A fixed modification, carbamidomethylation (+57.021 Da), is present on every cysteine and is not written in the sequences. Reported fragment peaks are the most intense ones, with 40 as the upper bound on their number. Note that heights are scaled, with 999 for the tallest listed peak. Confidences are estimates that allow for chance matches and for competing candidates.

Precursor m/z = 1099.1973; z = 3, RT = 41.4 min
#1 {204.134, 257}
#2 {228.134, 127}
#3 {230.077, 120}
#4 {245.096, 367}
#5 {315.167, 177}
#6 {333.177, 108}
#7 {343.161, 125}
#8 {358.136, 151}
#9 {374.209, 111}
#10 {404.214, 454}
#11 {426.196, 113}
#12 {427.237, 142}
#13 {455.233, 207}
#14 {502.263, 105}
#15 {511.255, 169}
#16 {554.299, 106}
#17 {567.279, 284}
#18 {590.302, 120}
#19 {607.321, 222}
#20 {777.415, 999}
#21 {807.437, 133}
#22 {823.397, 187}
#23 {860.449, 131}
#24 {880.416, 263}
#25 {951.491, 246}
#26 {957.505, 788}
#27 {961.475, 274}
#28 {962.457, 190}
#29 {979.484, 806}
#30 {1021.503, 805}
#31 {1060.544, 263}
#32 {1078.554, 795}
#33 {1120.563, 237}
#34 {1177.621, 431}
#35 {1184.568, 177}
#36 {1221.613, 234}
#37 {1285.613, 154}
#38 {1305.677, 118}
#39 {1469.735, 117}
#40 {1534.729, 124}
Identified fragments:
204.134 y2 +GK
333.177 y3 +E
404.214 y4 +A
567.279 y5 +Y
777.415 y7 +PL
1021.503 y9 +PM(ox)
511.255 y9 2+
1184.568 y10 +Y
1285.613 y11 +T
607.321 b5
823.397 b7 +TD
880.416 b8 +G
979.484 b9 +V
1078.554 b10 +V
1177.621 b11 +V
1305.677 b12 +Q
315.167 y3-H2O
860.449 y8-CH4SO
957.505 y9-CH4SO
1120.563 y10-CH4SO
1221.613 y11-CH4SO
1469.735 y13-CH4SO
961.475 b9-H2O
962.457 b9-NH3
1060.544 b10-H2O
951.491 a9
228.134 int. VQ
230.077 int. DN
245.096 int. PM(ox)
343.161 int. VQD
358.136 int. QDN
374.209 int. PLY
455.233 int. PM(ox)PL
Potential peptides:
1. EILHNTDGVVVQDNLDTFTYPM(ox)PLYAEGK (prob. 0.99)
Calculated mass: 3294.5755 Da
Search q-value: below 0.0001
Protein: Aspartate-semialdehyde dehydrogenase (asd, A5FKA9)
Order not shown by the fragments: E1-N5, T6-D7, D13-F18, P21-M22, P23-L24, G28-K29

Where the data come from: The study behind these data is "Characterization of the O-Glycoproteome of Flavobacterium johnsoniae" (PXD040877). The material is from Flavobacterium johnsoniae UW101. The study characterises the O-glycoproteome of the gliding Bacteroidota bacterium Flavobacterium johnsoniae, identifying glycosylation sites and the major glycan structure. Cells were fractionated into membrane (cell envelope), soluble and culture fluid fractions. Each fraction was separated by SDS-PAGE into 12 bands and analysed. The sample: strain: UW101; extract: SDS-PAGE gel bands, trypsin digest. The enzyme used for digestion was trypsin. Mass spectrometer: Orbitrap Fusion Lumos.